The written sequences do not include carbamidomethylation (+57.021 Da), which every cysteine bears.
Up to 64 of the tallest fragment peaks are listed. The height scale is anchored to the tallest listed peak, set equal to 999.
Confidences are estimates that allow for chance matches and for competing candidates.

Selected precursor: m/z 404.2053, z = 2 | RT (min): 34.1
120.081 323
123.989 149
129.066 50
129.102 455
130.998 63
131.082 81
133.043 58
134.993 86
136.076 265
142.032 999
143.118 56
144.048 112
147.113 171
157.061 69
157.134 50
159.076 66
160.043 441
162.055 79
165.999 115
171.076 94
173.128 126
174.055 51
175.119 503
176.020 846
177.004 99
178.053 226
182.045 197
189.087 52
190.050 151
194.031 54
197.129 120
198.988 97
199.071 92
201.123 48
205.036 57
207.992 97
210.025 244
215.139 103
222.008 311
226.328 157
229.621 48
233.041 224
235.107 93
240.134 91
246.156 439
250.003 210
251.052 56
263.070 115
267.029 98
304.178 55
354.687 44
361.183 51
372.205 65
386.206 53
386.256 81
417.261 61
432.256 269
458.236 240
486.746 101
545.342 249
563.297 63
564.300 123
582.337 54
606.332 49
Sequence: DM(+15.99)LGSLR
Confidence in the match: 90%
Next best: -
Modified residues: oxidation on M2 | Formula: C32H58N10O12S | Monoisotopic mass: 806.3956 Da | Share of listed intensity explained: 13% | Bonds covered: 3 of 6 | Protein: CDC42 effector protein (Rho GTPase binding) 4 (Predicted), isoform CRA_a (Cdc42ep4, A0A8I5Y758) | Protein's organism: Rattus norvegicus | Measured neutral mass: 806.396 Da | Order not shown by the fragments: D1-M2, G4-L6
Explained peaks: y1 at 175.119 | b2-CH4SO at 199.071 | b2 at 263.070 | precursor-CH4SO^2 at 372.205 | y4 at 432.256 | y5 at 545.342

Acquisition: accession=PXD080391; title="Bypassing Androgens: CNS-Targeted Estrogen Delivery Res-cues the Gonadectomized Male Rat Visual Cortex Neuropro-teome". organism=Rattus norvegicus. Proteolysis: trypsin. Acquisition instrument: Orbitrap Exploris 480.